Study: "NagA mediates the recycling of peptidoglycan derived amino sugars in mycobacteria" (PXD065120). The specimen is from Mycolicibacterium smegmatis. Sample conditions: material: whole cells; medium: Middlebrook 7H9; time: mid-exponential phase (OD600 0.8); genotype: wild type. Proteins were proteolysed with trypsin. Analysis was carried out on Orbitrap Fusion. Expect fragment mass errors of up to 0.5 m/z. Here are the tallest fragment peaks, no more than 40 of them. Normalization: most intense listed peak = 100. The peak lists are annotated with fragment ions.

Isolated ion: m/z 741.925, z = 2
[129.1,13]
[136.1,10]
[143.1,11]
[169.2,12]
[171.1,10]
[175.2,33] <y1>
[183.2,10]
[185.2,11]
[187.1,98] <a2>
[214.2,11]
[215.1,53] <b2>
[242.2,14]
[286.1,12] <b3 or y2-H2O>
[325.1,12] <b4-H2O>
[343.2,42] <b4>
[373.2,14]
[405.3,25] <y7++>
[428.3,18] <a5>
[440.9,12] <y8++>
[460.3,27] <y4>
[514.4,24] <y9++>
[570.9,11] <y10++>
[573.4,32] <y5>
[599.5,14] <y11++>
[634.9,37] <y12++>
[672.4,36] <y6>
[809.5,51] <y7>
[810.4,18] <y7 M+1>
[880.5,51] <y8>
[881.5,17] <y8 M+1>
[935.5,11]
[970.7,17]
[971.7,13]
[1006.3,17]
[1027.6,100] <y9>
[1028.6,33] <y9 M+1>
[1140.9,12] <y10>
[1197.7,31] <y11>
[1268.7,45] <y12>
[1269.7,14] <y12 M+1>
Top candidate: TLAGIFAHVLGVER
Conf.: very strong
Also possible: none
PTMs: none
Calculated monoisotopic mass: 1481.8354 Da
Share of listed intensity explained: 83%
Backbone bonds with an ion: 10 of 13
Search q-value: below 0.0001
Taxon: Mycolicibacterium smegmatis
Observed mass: 1481.835 Da
Residues the ladder does not order: T1-L2, G11-E13